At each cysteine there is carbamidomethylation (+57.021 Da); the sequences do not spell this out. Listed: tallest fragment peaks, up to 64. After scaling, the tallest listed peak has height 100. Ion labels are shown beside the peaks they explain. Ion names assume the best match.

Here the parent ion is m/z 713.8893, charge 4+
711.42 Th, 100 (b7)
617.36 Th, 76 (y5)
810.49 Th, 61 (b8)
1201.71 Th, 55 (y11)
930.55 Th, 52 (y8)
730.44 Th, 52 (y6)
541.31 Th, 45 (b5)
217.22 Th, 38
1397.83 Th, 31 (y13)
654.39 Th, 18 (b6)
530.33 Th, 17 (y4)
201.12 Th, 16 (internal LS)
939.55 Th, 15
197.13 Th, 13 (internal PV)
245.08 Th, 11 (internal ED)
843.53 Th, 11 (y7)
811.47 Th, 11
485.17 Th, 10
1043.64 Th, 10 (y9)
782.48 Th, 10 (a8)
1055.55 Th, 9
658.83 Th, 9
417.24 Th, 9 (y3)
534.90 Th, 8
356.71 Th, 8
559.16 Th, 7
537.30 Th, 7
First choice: RGDVILGVEDESGQPVSALSILSLLER 0.99
Elemental formula: C123H210N34O43 | Error: -0.4 ppm | Explained intensity: 83% | Bonds covered: 13 of 26 | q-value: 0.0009 | Observed mass: 2851.528 Da | Residues whose order the peaks leave open: R1-I5, E9-Q14, P15-V16, S17-A18, L25-R27

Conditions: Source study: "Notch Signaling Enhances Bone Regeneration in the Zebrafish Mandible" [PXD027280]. Material from Danio rerio was analysed. Sample conditions: material: regenerating mandible tissue. The proteins had been digested by trypsin. Note that the instrument was Q Exactive HF. These are deconvoluted peaks, so an ion of higher charge, the precursor included, can appear at its 1+ m/z.